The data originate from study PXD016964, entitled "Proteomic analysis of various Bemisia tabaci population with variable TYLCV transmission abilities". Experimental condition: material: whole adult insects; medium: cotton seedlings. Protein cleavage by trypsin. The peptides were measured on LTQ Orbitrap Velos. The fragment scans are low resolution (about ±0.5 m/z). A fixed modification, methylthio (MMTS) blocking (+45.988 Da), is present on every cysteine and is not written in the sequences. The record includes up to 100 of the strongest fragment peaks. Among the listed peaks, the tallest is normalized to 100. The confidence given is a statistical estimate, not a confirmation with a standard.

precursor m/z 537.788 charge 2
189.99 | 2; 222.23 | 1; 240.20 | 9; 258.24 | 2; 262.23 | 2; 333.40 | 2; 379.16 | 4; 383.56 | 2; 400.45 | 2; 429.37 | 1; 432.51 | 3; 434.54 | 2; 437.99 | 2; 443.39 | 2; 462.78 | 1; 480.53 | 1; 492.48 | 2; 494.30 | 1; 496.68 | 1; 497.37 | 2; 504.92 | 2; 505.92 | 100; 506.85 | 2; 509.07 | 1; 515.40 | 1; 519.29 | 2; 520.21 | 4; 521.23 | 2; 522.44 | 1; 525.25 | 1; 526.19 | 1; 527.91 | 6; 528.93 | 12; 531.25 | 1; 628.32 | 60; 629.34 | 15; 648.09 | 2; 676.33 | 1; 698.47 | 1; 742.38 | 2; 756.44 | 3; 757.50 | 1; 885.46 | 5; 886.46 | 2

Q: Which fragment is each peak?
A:
ion	m/z
y6	628.32
y7 +K	756.44
y7(2+)	379.16
y8 +E	885.46
y8(2+)	443.39
prec-18(2+)	528.93
y6 13C	629.34
y7 13C	757.50
y8 13C	886.46

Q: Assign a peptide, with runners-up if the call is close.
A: (+42.01)-M(+15.99)EKPVVSAR (confidence 90%)